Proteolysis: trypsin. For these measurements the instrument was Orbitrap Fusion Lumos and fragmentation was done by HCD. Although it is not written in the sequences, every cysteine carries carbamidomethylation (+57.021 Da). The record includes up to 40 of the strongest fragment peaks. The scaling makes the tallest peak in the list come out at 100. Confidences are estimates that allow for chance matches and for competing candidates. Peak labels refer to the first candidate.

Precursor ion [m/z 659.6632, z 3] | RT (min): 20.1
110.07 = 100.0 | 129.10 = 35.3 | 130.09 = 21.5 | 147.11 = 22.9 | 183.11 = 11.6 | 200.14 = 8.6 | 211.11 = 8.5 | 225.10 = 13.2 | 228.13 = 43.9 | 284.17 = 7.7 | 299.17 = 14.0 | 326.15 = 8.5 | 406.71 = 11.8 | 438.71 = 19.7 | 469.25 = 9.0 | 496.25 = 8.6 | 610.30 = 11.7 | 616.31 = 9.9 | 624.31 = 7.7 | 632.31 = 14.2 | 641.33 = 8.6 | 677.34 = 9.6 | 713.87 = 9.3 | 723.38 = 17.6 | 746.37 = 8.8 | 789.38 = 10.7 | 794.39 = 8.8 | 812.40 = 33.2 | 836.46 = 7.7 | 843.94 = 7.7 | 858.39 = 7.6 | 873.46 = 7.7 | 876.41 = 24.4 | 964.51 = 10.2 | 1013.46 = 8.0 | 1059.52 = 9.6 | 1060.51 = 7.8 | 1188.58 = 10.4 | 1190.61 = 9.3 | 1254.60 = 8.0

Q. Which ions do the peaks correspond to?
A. 147.11 -> y1 +K, 284.17 -> y2 +H, 469.25 -> y5 +GAG, 632.31 -> y6 +Y, 876.41 -> y8 +PM[Oxidation], 438.71 -> y8^2, 1013.46 -> y9 +H, 1254.60 -> y11 +IQ, 677.34 -> y12^2 +V, 789.38 -> y14^2 +SH, 228.13 -> b2 +IN, 299.17 -> b3 +A, 624.31 -> b6 +TSH, 723.38 -> b7 +V, 836.46 -> b8 +I, 964.51 -> b9 +Q, 129.10 -> y1-H2O, 130.09 -> y1-NH3, 812.40 -> y8-CH4SO, 406.71 -> y8-CH4SO^2, 1190.61 -> y11-CH4SO, 211.11 -> b2-NH3, 200.14 -> a2, 225.10 -> internal SH, 326.15 -> internal TSH, 110.07 -> imm H

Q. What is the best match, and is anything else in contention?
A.
1. INATSHVIQHPM[Oxidation]YGAGHK (prob. 0.99)